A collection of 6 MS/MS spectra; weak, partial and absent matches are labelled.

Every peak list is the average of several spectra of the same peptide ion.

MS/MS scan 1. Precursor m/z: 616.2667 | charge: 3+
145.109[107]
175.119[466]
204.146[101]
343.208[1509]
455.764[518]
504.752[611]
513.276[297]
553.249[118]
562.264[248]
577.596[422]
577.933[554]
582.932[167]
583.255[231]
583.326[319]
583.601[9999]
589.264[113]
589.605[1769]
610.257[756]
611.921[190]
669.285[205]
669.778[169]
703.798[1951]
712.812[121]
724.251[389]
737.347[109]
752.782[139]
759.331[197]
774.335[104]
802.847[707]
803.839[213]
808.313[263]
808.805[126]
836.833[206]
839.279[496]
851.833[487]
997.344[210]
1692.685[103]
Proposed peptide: [+144.1021]-SPS[+79.9663]TGAPSVDEPRS[+79.9663]R, probability 0.20 / [+144.1021]-S[+79.9663]PSTGAPSVDEPRS[+79.9663]R, probability 0.15 / [+144.1021]-SPST[+79.9663]GAPSVDEPRS[+79.9663]R, probability 0.05 / [+144.1021]-SPSTGAPS[+79.9663]VDEPRS[+79.9663]R, probability 0.05
These differ only in where the modification sits.
Assigned peaks (best match): precursor-H3PO4 3+ (583.601), precursor-H2O 3+ (610.257), y1 (175.119), y14 2+ (808.313), b14 2+ (836.833), y14-H3PO4 2+ (759.331), y14 2+ iso1 (808.805), y9-NH3 2+ (553.249), whole tag (145.109), a1 (204.146)

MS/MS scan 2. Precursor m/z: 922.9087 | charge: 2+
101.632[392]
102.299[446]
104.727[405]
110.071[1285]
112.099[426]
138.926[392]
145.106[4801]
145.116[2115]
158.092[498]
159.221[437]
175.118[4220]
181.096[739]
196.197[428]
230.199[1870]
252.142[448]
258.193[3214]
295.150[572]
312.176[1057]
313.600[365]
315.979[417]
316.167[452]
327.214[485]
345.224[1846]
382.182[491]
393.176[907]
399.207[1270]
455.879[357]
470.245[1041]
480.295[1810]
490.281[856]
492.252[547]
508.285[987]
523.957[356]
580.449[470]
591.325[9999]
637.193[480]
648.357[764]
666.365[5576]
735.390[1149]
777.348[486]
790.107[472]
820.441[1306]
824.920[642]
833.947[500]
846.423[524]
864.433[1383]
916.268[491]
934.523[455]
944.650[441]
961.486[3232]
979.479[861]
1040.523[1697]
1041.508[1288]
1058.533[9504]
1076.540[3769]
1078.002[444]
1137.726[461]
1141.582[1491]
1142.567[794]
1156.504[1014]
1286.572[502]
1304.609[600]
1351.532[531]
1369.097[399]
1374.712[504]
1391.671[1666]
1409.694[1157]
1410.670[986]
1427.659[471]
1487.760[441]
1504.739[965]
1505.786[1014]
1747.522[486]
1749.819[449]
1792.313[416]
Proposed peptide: [+144.1021]-ISYT[+79.9663]PPES[+79.9663]PVASHR, probability 0.99
PTMs: an iTRAQ 4-plex tag on the N-terminus, phosphorylation on T4 and phosphorylation on S8 | Calculated monoisotopic mass: 1843.8029 Da | Explained intensity: 62% | Taxon: Mus musculus
Assigned peaks: b4-H3PO4 (591.325), y10-H3PO4 (1058.533), y6 (666.365), whole tag (145.106), y1 (175.118), y9-H3PO4 (961.486), b1 (258.193), a1 (230.199), b2 (345.224), a3 (480.295), y8-H3PO4 (864.433), imm(H) (110.071), y3 (399.207), y7-H3PO4 (735.390), y2 (312.176), y4 (470.245), y10 (1156.504), b3 (508.285), b3-H2O (490.281), y6-H2O (648.357), y2-NH3 (295.150), internal-PVASH (492.252), y1-NH3 (158.092), y3-NH3 (382.182), b2-H2O (327.214)

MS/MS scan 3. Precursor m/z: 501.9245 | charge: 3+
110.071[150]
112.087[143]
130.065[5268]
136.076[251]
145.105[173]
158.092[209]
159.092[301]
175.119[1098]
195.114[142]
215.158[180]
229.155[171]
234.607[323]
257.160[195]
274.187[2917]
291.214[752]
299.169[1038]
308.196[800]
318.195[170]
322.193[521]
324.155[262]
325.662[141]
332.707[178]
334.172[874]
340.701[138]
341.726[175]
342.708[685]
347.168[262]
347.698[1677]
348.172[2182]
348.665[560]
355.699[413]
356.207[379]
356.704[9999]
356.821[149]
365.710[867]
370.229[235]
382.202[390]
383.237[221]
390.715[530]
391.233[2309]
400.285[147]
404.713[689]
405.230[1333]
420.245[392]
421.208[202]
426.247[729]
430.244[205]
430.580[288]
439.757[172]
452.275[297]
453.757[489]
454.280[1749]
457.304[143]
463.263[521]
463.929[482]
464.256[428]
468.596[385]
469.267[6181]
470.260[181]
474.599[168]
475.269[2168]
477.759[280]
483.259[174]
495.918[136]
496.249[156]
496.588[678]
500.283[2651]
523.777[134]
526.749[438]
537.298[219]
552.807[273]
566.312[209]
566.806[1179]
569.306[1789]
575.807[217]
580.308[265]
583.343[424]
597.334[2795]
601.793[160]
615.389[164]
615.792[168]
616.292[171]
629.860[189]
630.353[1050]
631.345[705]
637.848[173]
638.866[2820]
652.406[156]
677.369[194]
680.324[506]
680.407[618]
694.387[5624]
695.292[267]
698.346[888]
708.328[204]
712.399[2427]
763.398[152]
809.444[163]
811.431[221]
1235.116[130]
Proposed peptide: [+144.1021]-VRGWS[+79.9663]PPPEVR, probability 0.99
PTMs: an iTRAQ 4-plex tag on the N-terminus and phosphorylation on S5 | Calculated monoisotopic mass: 1502.7517 Da | Explained intensity: 51% | Taxon: Mus musculus
Assigned peaks: b5-H3PO4 2+ (356.704), precursor-H3PO4 3+ (469.267), y6 (694.387), y2 (274.187), y5 (597.334), y4 (500.283), b5-H3PO4 (712.399), y6 2+ (347.698), b6-H3PO4 2+ (405.230), b9-H3PO4 2+ (566.806), y1 (175.119), y5 2+ (299.169), b4 2+ (322.193), b7-H3PO4 2+ (453.757), imm(W) (159.092), y5-NH3 (580.308), internal-PPE (324.155), y1-NH3 (158.092), internal-PPPE (421.208), y2-NH3 (257.160), y4-NH3 (483.259), b3 2+ (229.155), b9 2+ iso1 (616.292), b9 2+ (615.792), precursor-NH3 3+ (496.249), imm(R-NH3) (112.087), b3 (457.304), internal-PP (195.114), precursor-H2O 3+ (495.918)

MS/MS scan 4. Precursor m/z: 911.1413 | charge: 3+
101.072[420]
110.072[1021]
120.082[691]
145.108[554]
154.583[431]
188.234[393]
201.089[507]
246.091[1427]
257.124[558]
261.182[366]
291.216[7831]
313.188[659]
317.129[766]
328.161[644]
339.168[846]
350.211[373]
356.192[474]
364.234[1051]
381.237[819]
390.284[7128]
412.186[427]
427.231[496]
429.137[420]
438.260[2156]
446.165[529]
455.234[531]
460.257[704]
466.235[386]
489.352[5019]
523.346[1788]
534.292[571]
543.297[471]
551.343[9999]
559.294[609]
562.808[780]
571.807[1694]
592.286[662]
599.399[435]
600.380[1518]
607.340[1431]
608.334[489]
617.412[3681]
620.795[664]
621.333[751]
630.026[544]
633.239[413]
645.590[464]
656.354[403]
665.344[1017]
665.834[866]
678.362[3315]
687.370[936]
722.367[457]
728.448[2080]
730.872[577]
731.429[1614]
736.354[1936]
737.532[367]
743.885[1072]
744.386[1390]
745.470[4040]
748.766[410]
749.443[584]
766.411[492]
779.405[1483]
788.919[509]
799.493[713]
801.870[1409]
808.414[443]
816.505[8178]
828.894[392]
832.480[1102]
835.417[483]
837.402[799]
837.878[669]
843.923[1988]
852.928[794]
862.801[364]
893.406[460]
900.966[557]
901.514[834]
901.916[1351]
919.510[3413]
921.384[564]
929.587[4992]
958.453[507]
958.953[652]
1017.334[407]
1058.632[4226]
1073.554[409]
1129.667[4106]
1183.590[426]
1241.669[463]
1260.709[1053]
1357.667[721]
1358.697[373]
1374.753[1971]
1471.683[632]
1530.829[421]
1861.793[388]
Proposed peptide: [+144.1021]-VHGLPTTS[+79.9663]PSGVNMAELAQQVVK[+144.1021], probability 0.85 / [+144.1021]-VHGLPTT[+79.9663]SPSGVNMAELAQQVVK[+144.1021], probability 0.10
These differ only in where the modification sits.
PTMs: an iTRAQ 4-plex tag on the N-terminus, phosphorylation on S8 and an iTRAQ 4-plex tag on K23 | Calculated monoisotopic mass: 2730.4019 Da | Explained intensity: 73% | Taxon: Mus musculus
Assigned peaks (best match): b4 (551.343), y6 (816.505), y1 (291.216), y2 (390.284), y3 (489.352), y7 (929.587), y8 (1058.632), y9 (1129.667), y5 (745.470), y4 (617.412), b8-H3PO4 (919.510), b3 (438.260), y5-NH3 (728.448), y11 (1374.753), b13 2+ (736.354), a4 (523.346), b6-H2O (731.429), y4-NH3 (600.380), internal-NM (246.091), b14 2+ (801.870), b16 2+ (901.916), b7-H2O (832.480), y10 (1260.709), imm(H) (110.072), b13-H3PO4 2+ (687.370), b2 (381.237), b15 2+ (837.402), b16-H3PO4 2+ (852.928), internal-NMA (317.129), b12 (1357.667), b8-H3PO4 2+ (460.257), b11-H2O 2+ (620.795), b10-H2O 2+ (592.286), internal-LAQ (313.188), b17 2+ iso1 (958.953), internal-AQQ (328.161), b6 (749.443), internal-QQ (257.124), whole tag (145.108), internal-NMAE (446.165), internal-AE (201.089), b17 2+ (958.453), internal-AQQV (427.231), internal-QQV (356.192), b16-NH3 2+ (893.406), y4-H2O (599.399), y13 (1530.829), imm(Q) (101.072), b15-NH3 2+ (828.894)

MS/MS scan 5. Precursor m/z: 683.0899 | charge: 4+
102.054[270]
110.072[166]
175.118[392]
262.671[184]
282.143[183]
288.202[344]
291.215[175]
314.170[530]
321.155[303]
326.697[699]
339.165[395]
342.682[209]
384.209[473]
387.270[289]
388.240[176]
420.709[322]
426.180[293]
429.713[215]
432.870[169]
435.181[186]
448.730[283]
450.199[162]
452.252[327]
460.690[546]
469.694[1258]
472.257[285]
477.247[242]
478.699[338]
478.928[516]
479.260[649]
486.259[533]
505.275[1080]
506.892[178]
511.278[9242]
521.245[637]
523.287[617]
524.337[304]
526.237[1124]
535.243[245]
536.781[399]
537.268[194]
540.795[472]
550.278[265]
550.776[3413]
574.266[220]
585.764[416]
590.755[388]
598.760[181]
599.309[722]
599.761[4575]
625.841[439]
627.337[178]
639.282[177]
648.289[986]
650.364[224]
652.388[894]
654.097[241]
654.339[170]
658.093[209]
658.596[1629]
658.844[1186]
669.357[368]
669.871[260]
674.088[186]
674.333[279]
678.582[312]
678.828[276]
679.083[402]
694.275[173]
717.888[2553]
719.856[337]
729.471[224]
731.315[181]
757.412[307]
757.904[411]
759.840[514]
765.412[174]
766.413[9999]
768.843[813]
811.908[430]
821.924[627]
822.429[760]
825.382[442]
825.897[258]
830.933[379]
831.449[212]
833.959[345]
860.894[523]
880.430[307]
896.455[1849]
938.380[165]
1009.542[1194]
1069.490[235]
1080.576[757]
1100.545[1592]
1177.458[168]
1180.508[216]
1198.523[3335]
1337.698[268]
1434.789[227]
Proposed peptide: [+144.1021]-RQES[+79.9663]GSSLEPPSGLALEDGAHVLR, probability 0.95
PTMs: an iTRAQ 4-plex tag on the N-terminus and phosphorylation on S4 | Calculated monoisotopic mass: 2728.3303 Da | Explained intensity: 89% | Taxon: Mus musculus
Assigned peaks: y15 2+ (766.413), y15 3+ (511.278), b9 2+ (599.761), b9-H3PO4 2+ (550.776), b9 (1198.523), y14 2+ (717.888), y8 (896.455), precursor-H3PO4 4+ (658.596), b9-H3PO4 (1100.545), b7-H2O 2+ (469.694), y9 (1009.542), precursor-H3PO4 4+ iso1 (658.844), b8-H2O 2+ (526.237), y9 2+ (505.275), b10 2+ (648.289), y6 (652.388), b13 2+ (768.843), y16-NH3 2+ (822.429), y10 (1080.576), b10-H3PO4 2+ (599.309), y6 2+ (326.697), y14 3+ iso1 (479.260), y16-H2O 2+ (821.924), internal-PPSGLA (523.287), b8-H3PO4 2+ (486.259), b4-H3PO4 2+ (314.170), b15 2+ (860.894), y14 3+ (478.928), b13-H2O 2+ (759.840), y7 2+ (384.209), y10 2+ (540.795), b14 2+ (825.382), y12 2+ (625.841), b15-H3PO4 2+ (811.908), y15-NH3 2+ (757.904), precursor-NH3 4+ iso1 (679.083), internal-PPSG (339.165), y1 (175.118), b9-H2O 2+ (590.755), y16 2+ (830.933), y13 2+ (669.357), y2 (288.202), b7 2+ (478.699), b13-H3PO4 2+ (719.856), internal-PPSGL (452.252), precursor-H2O 4+ (678.582), y15-H2O 2+ (757.412), y4 (524.337), b6-H2O 2+ (426.180), y3 (387.270), y8 2+ (448.730), precursor-NH3 4+ (678.828), imm(E) (102.054), y13 (1337.698), b14 2+ iso1 (825.897), b8 2+ (535.243), b8 (1069.490), y14 (1434.789), b9-H2O (1180.508), b7-H3PO4 2+ (429.713), b5-H3PO4 2+ (342.682), b6 2+ (435.181), y4 2+ (262.671), internal-PPS (282.143), b12-H2O 2+ (731.315), b4-H3PO4 (627.337), b10-H2O 2+ (639.282), imm(H) (110.072), b7-H2O (938.380)

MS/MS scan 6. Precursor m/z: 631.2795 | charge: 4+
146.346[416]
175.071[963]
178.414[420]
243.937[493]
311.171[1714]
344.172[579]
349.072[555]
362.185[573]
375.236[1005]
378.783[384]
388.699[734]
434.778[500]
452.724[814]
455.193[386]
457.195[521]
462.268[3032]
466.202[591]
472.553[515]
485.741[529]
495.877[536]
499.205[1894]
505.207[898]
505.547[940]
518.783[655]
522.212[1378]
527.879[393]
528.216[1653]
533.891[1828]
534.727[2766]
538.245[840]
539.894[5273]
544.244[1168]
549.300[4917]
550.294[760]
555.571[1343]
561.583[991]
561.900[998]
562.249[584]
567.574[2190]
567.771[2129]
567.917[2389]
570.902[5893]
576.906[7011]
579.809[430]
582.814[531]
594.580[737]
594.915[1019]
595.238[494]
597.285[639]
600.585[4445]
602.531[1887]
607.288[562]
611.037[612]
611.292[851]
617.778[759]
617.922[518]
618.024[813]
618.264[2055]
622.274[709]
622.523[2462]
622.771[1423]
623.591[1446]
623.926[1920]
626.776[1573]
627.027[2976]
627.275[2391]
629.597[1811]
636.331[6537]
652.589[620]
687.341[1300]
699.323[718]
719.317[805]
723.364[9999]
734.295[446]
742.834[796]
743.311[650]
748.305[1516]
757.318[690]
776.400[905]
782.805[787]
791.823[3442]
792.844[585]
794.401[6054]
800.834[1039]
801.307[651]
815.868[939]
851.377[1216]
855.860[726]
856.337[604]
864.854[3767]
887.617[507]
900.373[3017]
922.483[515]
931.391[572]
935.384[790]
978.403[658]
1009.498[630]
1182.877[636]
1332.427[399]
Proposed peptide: [+144.1021]-NRHS[+79.9663]PDHPGM[+15.9949]GSSQASSSSSLR, probability 0.99
PTMs: an iTRAQ 4-plex tag on the N-terminus, phosphorylation on S4 and oxidation on M10 | Calculated monoisotopic mass: 2521.0887 Da | Explained intensity: 57% | Taxon: Mus musculus
Assigned peaks: y7 (723.364), b14 3+ (576.906), y6 (636.331), y8 (794.401), y5 (549.300), b15 3+ (600.585), b14 2+ (864.854), b13-H2O 2+ (791.823), y4 (462.268), b15 2+ (900.373), precursor-NH3 4+ (627.027), b7 2+ (534.727), precursor-NH3 4+ iso1 (627.275), b16 3+ (629.597), b4-H3PO4 2+ (311.171), precursor-H2O 4+ (626.776), b12-H2O 2+ (748.305), b15-H3PO4 2+ (851.377), b13 2+ (800.834), y3 (375.236), internal-SS (175.071), b12 3+ iso1 (505.547), b14-H3PO4 2+ (815.868), y8-H2O (776.400), b12 3+ (505.207), y9-H2O 2+ (452.724), b4 (719.317), b16-NH3 2+ (935.384), y5 iso1 (550.294), y8-H2O 2+ (388.699), b14-H2O 2+ (855.860), b12 2+ (757.318), b17-H2O 2+ (978.403), y10 (1009.498), b14-NH3 2+ (856.337), b6 2+ (466.202), y7 2+ (362.185), b6 (931.391), b7-H3PO4 2+ (485.741), b10 3+ (457.195)

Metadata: Sample: Mus musculus. Fragmentation was done with HCD.